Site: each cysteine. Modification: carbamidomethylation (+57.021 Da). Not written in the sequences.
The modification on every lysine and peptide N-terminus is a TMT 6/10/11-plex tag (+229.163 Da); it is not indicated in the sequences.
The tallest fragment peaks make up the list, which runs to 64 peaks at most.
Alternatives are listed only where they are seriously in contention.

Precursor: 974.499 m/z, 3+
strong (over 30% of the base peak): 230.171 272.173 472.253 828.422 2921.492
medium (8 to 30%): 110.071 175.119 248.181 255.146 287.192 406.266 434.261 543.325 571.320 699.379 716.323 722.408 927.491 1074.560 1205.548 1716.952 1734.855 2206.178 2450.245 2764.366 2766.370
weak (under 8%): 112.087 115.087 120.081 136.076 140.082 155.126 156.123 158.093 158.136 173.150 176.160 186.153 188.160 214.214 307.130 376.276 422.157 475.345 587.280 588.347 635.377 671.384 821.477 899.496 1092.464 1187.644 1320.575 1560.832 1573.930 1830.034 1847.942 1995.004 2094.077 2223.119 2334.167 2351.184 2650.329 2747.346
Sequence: GFHQEVFLGKDLGGFDEDAEPR (0.99)
Modifications: only the fixed ones
Molecular formula: C126[13C]8H199N31[15N]2O40
Monoisotopic mass: 2920.4761 Da
Share of listed intensity explained: 80%
Bonds covered: 16 of 21
Protein match: 45 kDa calcium-binding protein (SDF4, Q9BRK5)
Taxon: Homo sapiens
Measured neutral mass: 2920.475 Da
Residues the ladder does not order: G9-K10, G13-D16, A19-E20
Matched peaks: 175.119 (y1), 272.173 (y2), 472.253 (y4), 587.280 (y5), 716.323 (y6), 1092.464 (y10), 1205.548 (y11), 1320.575 (y12), 1734.855 (y14), 1847.942 (y15), 1995.004 (y16), 2094.077 (y17), 2223.119 (y18), 2351.184 (y19), 287.192 (b1), 434.261 (b2), 571.320 (b3), 699.379 (b4), 828.422 (b5), 927.491 (b6), 1074.560 (b7), 1187.644 (b8), 1716.952 (b11), 1830.034 (b12), 2206.178 (b16), 2450.245 (b18), 2650.329 (b20), 158.093 (y1-NH3), 255.146 (y2-NH3), 2334.167 (y19-NH3), 406.266 (a2), 543.325 (a3), 671.384 (a4), 899.496 (a6), 2921.492 (precursor), 110.071 (immonium H), 112.087 (immonium R-NH3), 120.081 (immonium F), 230.171 (whole tag)

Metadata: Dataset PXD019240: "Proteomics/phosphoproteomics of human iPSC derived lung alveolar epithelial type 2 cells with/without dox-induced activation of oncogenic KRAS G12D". Sample origin: Homo sapiens. Sample conditions: strain: iPSC line with NKX2-1 GFP and SFTPC tdTomato reporters; material: iPSC-derived alveolar epithelial type 2 cells; genotype: doxycycline-inducible KRAS G12D in AAVS1; extract: whole proteome; tmt mix: doxycycline vs vehicle. Protein cleavage by trypsin. Instrument | Q Exactive HF-X. Fragments with a clear isotope pattern were recalculated as singly charged ions.